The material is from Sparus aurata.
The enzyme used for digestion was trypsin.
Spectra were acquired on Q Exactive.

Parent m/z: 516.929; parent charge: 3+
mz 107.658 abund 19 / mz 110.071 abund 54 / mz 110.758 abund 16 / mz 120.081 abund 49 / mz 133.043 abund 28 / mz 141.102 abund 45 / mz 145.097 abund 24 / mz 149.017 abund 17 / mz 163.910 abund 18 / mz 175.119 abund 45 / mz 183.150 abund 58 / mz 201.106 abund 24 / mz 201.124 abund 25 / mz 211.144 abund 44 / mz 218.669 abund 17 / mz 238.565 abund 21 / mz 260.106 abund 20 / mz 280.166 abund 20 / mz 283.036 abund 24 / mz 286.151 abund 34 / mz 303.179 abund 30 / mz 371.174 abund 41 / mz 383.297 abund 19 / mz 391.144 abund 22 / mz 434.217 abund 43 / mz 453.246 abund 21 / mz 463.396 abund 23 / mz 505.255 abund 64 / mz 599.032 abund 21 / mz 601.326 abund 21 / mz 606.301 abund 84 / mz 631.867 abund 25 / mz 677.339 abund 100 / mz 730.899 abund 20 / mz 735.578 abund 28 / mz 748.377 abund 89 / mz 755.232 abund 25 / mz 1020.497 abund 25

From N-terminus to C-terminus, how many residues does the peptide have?
The peptide is 14 residues long.

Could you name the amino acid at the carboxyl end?
It is arginine (R).

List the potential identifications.
LSMPLC[+57.0215]VAATAMQR
Assignment confidence: high
Alternative assignments: none close

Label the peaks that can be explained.
immonium C(cam) 133.043
y1 175.119
b2 201.124
y2-NH3 286.151
y2 303.179
int. PLC[+57.0215] 371.174
y3 434.217
y4 505.255
y5 606.301
y6 677.339
y7 748.377

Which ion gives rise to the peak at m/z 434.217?
m/z 434.217 is labelled y3, which refers to the last 3 residues (MQR), charge 1+.